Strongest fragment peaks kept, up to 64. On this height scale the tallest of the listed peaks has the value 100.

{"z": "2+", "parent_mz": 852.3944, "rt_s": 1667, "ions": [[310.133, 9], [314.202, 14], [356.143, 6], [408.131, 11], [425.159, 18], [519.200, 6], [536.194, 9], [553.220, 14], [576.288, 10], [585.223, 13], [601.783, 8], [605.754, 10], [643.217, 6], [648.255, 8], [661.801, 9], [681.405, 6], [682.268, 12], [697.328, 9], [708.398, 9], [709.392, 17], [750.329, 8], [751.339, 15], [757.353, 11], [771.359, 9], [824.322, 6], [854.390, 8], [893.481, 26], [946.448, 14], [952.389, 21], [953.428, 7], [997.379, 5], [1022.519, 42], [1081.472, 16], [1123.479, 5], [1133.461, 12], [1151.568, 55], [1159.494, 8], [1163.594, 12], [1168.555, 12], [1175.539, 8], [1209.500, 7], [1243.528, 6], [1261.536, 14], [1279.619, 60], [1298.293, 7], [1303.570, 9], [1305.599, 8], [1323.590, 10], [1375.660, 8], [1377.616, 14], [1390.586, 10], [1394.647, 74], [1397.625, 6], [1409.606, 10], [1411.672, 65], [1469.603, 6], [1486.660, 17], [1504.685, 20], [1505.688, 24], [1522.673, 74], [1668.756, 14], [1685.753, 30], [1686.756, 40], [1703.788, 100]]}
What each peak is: 310.133 = y_2; 425.159 = y_3; 553.220 = y_4; 682.268 = y_5; 1133.461 = y_9; 1303.570 = y_11; 1390.586 = y_12; 314.202 = b_3; 708.398 = b_7; 893.481 = b_9; 1022.519 = b_10; 1151.568 = b_11; 576.288 = b_11++; 1279.619 = b_12; 1394.647 = b_13; 1522.673 = b_14; 408.131 = y_3-NH3; 536.194 = y_4-NH3; 1486.660 = y_13-NH3; 1377.616 = b_13-NH3; 1504.685 = b_14-H2O; 1505.688 = b_14-NH3; 1703.788 = parent
Best candidate: SLLSGLHGQEEQDQY
Confidence in the match: very high
Alternative assignments: -
PTMs: none
Molecular formula: C72H110N20O28
Mass error: -3.3 ppm
Bonds covered: 10 of 14
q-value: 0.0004
Source protein: Beta-1,4-glucuronyltransferase 1 (B4GAT1, O43505)
Order not fixed by the main ion series: S1-L3, G5-L6, G8-Q9

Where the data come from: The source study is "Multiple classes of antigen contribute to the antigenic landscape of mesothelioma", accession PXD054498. Origin (species): Homo sapiens. Sample conditions: material: pleural effusion cells; clinical group: epithelioid malignant pleural mesothelioma; extract: HLA class I peptides (W6/32 immunoprecipitation). The peptides were analyzed without enzymatic digestion. The data come from Bruker Daltonics timsTOF series.